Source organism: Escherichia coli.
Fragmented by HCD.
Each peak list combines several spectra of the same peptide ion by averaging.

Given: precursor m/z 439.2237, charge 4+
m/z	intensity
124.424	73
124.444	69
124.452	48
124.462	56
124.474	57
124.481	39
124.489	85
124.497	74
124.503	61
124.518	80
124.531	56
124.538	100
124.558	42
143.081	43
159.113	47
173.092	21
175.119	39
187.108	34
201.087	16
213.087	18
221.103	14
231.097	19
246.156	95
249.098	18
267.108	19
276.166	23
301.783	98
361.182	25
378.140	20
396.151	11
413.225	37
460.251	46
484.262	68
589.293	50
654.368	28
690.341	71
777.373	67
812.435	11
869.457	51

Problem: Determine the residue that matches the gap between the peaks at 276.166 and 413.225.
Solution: With a residue mass of 137.059, histidine (H) matches the gap of 137.059.

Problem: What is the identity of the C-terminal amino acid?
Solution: Residue: arginine (R).

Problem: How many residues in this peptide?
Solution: Number of residues: 17.

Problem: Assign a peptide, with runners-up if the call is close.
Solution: AAEEHPLHGGTGIAHTR
Probability correct: 0.99

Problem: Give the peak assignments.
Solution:
175.12 → y1+
276.17 → y2+
413.23 → y3+
484.26 → y4+
654.37 → y6+
812.44 → y8+
869.46 → y9+
143.08 → b2+

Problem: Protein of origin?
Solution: Glutamine--fructose-6-phosphate aminotransferase [isomerizing] (glmS, P17169), residues 58 to 74.

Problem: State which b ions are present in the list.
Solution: b2.